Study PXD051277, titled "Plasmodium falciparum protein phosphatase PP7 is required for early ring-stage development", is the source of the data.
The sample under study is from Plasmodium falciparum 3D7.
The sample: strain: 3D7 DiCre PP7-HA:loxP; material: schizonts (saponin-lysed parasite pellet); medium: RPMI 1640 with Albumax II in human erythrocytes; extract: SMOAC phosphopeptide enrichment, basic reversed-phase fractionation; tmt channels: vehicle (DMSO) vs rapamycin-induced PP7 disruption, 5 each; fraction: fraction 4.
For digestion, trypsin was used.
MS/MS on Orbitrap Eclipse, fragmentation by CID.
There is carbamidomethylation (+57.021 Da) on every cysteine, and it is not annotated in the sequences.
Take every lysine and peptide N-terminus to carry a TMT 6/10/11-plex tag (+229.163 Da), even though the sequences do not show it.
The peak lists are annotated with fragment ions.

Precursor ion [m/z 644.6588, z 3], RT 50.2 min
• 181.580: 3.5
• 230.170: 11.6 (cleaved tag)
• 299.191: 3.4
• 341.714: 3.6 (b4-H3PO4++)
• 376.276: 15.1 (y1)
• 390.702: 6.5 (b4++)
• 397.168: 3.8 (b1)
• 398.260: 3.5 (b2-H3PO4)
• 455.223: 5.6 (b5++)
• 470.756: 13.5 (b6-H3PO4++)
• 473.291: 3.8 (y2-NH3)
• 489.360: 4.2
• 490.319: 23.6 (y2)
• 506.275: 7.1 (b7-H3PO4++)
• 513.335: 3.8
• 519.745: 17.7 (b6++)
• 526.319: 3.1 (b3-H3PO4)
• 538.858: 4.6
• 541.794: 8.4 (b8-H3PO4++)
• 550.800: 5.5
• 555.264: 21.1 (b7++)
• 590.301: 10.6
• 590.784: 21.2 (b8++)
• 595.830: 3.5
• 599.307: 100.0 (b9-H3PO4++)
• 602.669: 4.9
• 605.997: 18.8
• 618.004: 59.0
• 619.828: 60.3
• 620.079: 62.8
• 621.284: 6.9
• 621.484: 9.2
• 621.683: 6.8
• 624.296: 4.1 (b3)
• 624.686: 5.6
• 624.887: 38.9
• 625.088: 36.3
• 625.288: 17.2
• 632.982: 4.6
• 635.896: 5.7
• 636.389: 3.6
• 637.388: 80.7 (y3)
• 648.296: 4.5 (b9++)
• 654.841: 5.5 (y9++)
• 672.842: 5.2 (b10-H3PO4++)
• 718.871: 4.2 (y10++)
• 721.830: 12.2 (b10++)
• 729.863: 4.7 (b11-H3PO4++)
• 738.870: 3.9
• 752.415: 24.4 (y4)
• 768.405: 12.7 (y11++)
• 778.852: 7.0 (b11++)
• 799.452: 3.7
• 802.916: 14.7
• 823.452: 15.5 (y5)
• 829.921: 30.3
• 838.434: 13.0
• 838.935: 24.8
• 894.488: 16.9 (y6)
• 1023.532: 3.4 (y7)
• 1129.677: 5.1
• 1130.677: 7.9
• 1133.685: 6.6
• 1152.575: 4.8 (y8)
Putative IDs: {"S[+79.9663]VQREEAADFNK": "99%"}
Theoretical neutral mass: 1930.9556 Da | Bond coverage: 11 of 11 | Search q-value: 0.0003 | Source protein: AP-4 complex subunit epsilon, putative (PF3D7_0904100, Q8I3A8) | Position in protein: 960-971 | Species: Plasmodium falciparum | Order not shown by the fragments: none